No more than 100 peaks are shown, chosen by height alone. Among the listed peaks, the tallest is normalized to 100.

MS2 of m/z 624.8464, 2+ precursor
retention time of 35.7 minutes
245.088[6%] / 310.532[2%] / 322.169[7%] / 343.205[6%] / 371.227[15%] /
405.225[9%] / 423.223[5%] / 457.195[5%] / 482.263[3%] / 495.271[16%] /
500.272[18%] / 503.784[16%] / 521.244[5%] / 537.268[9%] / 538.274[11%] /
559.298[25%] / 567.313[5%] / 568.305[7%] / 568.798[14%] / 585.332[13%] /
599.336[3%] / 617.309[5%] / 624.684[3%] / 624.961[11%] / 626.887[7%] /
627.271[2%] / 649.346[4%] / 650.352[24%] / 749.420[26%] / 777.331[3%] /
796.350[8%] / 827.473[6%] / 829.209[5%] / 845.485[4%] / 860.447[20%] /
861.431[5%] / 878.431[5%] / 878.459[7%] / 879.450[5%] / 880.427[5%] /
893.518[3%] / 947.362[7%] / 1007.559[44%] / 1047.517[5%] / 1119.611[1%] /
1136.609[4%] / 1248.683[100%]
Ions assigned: b3 = 371.227 | b7-NH3 2+ = 405.225 | y3 = 423.223 | b4-H2O = 482.263 | y8-NH3 2+ = 495.271 | b4 = 500.272 | y8 2+ = 503.784 | y4 = 537.268 | y9-H2O 2+ = 559.298 | y9 2+ = 568.305 | b5 = 599.336 | y5 = 650.352 | y6 = 749.420 | y7-H2O = 860.447 | y7-NH3 = 861.431 | y7 = 878.459 | p = 1248.683
Candidates:
1. LEKEVINFEK	99%
Modifications: none; Calculated monoisotopic mass: 1247.6762 Da; Bond coverage: 7 of 9; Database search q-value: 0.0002; From protein: GTPase HflX (hflX, A0A1J7BV49); Position in protein: 2-11

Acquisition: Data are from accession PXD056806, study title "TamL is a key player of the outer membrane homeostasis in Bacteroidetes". Species of origin: Flavobacterium johnsoniae. Experimental condition: medium: CYE medium. Enzyme used for proteolysis: trypsin. Analysis was carried out on timsTOF Pro.